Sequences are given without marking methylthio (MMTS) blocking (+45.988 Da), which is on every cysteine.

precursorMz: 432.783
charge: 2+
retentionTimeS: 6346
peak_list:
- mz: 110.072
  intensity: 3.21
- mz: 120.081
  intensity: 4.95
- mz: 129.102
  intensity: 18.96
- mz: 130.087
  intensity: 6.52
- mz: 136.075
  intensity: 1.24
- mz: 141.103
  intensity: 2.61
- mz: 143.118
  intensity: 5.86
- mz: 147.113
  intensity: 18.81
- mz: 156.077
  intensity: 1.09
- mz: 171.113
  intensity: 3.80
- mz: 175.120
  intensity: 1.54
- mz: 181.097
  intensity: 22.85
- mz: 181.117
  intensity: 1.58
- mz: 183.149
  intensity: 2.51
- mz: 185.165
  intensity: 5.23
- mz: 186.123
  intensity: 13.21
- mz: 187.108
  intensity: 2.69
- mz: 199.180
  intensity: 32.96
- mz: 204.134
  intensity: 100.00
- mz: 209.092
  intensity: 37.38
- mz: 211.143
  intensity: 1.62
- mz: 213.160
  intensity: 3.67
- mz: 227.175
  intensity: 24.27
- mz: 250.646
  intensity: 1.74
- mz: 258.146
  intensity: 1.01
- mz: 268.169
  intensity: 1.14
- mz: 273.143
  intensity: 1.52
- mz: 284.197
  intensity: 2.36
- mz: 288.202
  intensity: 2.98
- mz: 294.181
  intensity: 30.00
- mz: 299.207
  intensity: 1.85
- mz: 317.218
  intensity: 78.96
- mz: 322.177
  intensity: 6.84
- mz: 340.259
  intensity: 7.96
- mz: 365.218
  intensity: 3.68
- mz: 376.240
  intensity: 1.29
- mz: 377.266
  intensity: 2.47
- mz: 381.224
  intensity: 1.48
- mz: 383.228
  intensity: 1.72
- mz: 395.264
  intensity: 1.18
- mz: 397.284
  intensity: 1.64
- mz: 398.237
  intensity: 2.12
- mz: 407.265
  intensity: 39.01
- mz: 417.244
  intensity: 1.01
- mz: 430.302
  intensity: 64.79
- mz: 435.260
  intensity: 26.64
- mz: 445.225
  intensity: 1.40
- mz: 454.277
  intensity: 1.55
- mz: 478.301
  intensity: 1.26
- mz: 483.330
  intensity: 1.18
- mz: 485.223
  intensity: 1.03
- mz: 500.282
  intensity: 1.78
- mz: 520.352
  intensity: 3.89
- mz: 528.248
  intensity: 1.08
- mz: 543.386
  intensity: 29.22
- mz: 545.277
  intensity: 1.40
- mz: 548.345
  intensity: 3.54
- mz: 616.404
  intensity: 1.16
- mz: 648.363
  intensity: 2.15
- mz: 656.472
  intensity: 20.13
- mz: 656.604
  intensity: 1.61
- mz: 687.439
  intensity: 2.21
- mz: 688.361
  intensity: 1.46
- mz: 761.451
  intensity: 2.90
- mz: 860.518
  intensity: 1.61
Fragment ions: 204.134 -> y2, 317.218 -> y3, 430.302 -> y4, 407.265 -> a4, 209.092 -> b2, 199.180 -> internal-LL-CO, 294.181 -> a3, 543.386 -> y5, 435.260 -> b4, 227.175 -> internal-LL, 181.097 -> a2, 656.472 -> y6, 129.102 -> y1-H2O, 147.113 -> y1, 186.123 -> y2-H2O, 340.259 -> internal-LLI, 322.177 -> b3, 130.087 -> y1-NH3, 143.118 -> internal-IG-CO, 520.352 -> a5, 171.113 -> internal-IG, 548.345 -> b5, 187.108 -> y2-NH3, 183.149 -> internal-PL-CO, 377.266 -> y7++, 284.197 -> internal-IIG, 299.207 -> y3-H2O, 397.284 -> internal-LIIG, 211.143 -> internal-PL
Putative peptide: (pyro)-QPLLIIGK (secure, 99%)
Modified residues: cyclisation to pyroglutamate on the N-terminus
Molecular formula: C42H73N9O10
Intensity explained: 90%
Backbone bonds with an ion: 7 of 7
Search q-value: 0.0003
Protein: 2-hydroxyacyl-CoA lyase 1 (Hacl1, Q8CHM7)
Location: 218-225
Taxon: Rattus norvegicus
Observed mass: 863.551 Da
Residues whose order the peaks leave open: none

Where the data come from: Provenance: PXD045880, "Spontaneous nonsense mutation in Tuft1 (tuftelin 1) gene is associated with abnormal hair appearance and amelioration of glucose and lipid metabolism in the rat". Sample: Rattus norvegicus. Recorded for this sample: strain: BXH6 recombinant inbred; material: liver; genotype: wild type. Digestion was done with trypsin. Fragmentation was carried out by HCD, with Orbitrap Exploris 480 as the instrument.